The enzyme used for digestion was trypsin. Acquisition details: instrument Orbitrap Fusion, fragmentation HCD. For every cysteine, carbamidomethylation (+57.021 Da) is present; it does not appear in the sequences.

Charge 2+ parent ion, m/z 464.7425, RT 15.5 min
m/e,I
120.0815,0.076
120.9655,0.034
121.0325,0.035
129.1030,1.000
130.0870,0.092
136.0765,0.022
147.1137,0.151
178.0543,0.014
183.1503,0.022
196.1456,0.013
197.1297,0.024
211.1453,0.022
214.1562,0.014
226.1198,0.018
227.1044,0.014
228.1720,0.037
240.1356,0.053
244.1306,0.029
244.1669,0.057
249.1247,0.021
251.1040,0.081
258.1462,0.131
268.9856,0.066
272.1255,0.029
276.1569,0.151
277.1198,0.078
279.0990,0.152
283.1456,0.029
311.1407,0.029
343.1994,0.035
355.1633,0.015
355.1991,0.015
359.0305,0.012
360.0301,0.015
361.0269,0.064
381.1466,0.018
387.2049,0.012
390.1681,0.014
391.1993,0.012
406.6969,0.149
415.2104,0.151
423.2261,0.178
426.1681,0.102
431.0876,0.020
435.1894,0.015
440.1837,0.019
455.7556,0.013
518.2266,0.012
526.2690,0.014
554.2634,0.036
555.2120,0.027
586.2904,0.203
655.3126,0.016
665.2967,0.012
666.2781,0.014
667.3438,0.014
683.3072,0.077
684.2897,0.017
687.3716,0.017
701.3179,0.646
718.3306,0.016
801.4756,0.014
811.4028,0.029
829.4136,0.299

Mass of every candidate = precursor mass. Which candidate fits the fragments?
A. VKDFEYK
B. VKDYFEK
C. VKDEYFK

Answer: B, VKDYFEK. Match counts for b and y ions: 7 for A, 9 for B and 7 for C.

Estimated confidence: 0.99
Matched peaks:
  120.0815 immonium F
  129.1030 y1-H2O+
  130.0870 y1-NH3+
  136.0765 immonium Y
  147.1137 y1+
  211.1453 b2-NH3+
  228.1720 b2+
  244.1306 int KD
  249.1247 int FE-CO
  251.1040 int DY-CO
  258.1462 y2-H2O+
  276.1569 y2+
  277.1198 int FE
  279.0990 int DY
  283.1456 int YF-CO
  311.1407 int YF
  343.1994 b3+
  406.6969 y6-NH3++
  415.2104 y6++
  423.2261 y3+
  426.1681 int DYF
  440.1837 int YFE
  554.2634 int KDYF
  555.2120 int DYFE
  586.2904 y4+
  683.3072 y5-H2O+
  684.2897 y5-NH3+
  701.3179 y5+
  811.4028 y6-H2O+
  829.4136 y6+